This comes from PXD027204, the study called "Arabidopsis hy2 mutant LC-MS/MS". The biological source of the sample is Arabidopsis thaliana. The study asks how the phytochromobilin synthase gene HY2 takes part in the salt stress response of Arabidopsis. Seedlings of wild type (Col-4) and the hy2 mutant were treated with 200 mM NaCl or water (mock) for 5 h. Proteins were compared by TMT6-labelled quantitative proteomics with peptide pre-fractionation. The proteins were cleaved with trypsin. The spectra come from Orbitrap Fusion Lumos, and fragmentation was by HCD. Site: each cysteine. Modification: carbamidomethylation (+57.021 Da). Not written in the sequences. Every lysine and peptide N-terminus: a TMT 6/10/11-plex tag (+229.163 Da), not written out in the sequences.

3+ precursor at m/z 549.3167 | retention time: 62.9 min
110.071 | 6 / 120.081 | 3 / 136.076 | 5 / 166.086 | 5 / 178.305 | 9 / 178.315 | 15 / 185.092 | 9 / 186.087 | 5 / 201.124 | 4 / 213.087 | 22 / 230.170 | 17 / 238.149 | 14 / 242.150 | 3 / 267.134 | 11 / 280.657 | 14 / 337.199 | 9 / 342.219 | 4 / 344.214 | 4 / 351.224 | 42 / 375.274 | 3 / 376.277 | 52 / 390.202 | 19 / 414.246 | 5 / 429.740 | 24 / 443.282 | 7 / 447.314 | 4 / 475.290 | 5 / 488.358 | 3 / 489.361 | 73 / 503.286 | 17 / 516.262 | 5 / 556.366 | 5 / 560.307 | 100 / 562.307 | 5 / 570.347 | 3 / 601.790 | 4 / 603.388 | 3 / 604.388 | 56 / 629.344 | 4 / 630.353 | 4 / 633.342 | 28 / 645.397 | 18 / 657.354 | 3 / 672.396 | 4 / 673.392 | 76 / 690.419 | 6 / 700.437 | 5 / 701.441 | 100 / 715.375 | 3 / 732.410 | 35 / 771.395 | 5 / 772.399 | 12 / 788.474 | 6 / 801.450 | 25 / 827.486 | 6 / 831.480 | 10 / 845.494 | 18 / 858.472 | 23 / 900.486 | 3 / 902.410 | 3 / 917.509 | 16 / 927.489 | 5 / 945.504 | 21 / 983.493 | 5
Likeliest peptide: CIGLQGSPDLK (prob. 99%)
Molecular formula: C66[13C]8H126N16[15N]2O21S
Mass error: +0.5 ppm
Explained intensity: 71%
Bond coverage: 10 of 10
Peptide ends: one end was not made by the enzyme
Fragment matches: 185.092 internal-SP | 186.087 internal-QG | 213.087 internal-PD | 230.170 intact tag | 242.150 internal-LQ | 342.219 y4-H2O++ | 351.224 y4++ | 376.277 y1+ | 390.202 b1+ | 414.246 y6-H2O++ | 475.290 a2+ | 489.361 y2+ | 503.286 b2+ | 560.307 b3+ | 604.388 y3+ | 645.397 a4+ | 673.392 b4+ | 701.441 y4+ | 788.474 y5+ | 801.450 b5+ | 827.486 y6-H2O+ | 845.494 y6+ | 858.472 b6+ | 917.509 a7+ | 927.489 b7-H2O+ | 945.504 b7+